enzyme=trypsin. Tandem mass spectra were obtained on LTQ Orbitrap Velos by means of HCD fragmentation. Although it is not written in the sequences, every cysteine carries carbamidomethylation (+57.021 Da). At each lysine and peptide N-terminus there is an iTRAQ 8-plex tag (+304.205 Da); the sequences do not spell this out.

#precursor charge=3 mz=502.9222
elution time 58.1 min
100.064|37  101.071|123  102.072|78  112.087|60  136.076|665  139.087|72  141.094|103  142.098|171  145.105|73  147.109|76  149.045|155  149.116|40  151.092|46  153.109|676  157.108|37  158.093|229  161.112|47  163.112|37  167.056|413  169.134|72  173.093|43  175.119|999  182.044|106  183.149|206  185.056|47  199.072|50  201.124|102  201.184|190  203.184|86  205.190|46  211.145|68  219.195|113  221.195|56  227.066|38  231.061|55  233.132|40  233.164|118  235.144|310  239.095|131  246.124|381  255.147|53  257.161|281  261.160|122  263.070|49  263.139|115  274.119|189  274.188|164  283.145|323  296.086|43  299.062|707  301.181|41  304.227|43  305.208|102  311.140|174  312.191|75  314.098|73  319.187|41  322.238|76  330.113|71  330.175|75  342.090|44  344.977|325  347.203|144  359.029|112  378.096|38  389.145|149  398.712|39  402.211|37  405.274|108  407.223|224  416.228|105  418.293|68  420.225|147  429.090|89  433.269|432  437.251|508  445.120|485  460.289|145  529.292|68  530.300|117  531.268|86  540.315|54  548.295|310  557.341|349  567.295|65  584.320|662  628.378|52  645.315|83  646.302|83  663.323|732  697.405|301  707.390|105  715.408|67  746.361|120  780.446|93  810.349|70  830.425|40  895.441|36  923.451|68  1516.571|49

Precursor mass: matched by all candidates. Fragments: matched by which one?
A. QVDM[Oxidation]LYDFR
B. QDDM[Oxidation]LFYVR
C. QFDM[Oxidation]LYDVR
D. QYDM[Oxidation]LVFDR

QDDM[Oxidation]LFYVR, option B. Totals of matched b and y ions: 2 for A, 10 for B, 3 for C and 3 for D.

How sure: near certain, 99%
Ion assignments:
101.071	imm. Q
112.087	imm. R-17
136.076	imm. Y
157.108	y1-18
158.093	y1-17
175.119	y1
257.161	y2-17
274.188	y2
305.208	tag ion
378.096	int(DDM[Oxidation])
405.274	a1
420.225	y3-17
433.269	b1
437.251	y3
531.268	b2-17
548.295	b2
567.295	y4-17
584.320	y4
645.315	b3-18
646.302	b3-17
663.323	b3
697.405	y5
746.361	b4-64
780.446	y6-64
810.349	b4
895.441	a5
923.451	b5